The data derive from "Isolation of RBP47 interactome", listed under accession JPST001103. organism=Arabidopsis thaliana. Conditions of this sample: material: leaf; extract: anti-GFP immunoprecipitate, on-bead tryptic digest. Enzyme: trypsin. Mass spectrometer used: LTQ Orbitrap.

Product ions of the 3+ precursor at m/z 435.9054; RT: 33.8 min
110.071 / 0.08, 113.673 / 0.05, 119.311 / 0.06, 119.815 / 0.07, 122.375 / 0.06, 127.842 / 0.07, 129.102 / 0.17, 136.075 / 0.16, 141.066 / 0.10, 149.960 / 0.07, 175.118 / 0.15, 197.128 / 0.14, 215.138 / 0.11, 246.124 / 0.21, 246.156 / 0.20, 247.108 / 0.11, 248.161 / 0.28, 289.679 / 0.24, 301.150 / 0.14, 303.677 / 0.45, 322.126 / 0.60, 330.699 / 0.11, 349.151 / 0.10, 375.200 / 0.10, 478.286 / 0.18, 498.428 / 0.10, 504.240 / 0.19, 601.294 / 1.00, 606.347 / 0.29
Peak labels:
| m/z | ion |
|---|---|
| 175.12 | y1 |
| 246.16 | y2 |
| 375.20 | y3 |
| 504.24 | y4 |
| 601.29 | y5 |
| 301.15 | y5 2+ |
| 478.29 | b4 |
| 606.35 | b5 |
| 303.68 | b5 2+ |
| 197.13 | internal VP |
| 110.07 | imm(H) |
Hits: {"LRHAQVPEEAR": "almost certain"}
Mass error: -0.4 ppm
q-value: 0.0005
Protein match: Chaperone protein ClpC1, chloroplastic (CLPC1, Q9FI56)
Location: 498-508
Measured neutral mass: 1304.694 Da
Residues the ladder does not order: L1-A4